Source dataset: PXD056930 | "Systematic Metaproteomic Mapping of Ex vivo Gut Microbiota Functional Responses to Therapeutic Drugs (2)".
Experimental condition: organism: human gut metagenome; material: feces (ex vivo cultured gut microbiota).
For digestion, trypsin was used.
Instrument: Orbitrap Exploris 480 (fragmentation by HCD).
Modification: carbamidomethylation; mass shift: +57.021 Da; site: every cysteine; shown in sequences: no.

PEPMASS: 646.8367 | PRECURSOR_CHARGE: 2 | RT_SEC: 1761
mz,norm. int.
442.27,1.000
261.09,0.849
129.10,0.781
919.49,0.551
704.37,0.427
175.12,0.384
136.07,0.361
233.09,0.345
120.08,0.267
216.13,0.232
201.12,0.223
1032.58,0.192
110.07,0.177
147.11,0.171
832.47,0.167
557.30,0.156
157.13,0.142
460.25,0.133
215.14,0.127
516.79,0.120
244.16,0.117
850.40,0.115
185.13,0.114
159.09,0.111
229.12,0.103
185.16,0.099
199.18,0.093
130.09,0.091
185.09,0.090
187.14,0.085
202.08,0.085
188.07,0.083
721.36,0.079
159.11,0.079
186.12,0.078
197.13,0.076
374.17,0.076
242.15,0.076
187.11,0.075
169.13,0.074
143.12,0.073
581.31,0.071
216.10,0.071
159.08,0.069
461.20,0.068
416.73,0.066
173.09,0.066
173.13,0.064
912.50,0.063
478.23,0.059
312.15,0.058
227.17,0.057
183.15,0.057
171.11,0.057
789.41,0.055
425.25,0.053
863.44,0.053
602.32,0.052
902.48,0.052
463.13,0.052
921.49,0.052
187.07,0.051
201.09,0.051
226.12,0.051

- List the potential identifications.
  MEISKFDPVAR
Reliability: 0.99
Also possible: none

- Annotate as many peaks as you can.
  120.08 (imm(F)) | 143.12 (internal-VA-28) | 169.13 (internal-PV-28) | 171.11 (internal-VA) | 173.13 (internal-IS-28) | 175.12 (y1) | 197.13 (internal-PV) | 201.12 (internal-IS) | 216.13 (internal-SK) | 233.09 (a2) | 261.09 (b2) | 312.15 (internal-DPV) | 374.17 (b3) | 416.73 (y7(2+)) | 425.25 (y4-17) | 442.27 (y4) | 460.25 (y8(2+)) | 478.23 (internal-SKFD) | 516.79 (y9(2+)) | 557.30 (y5) | 581.31 (y10(2+)) | 704.37 (y6) | 832.47 (y7) | 919.49 (y8) | 1032.58 (y9)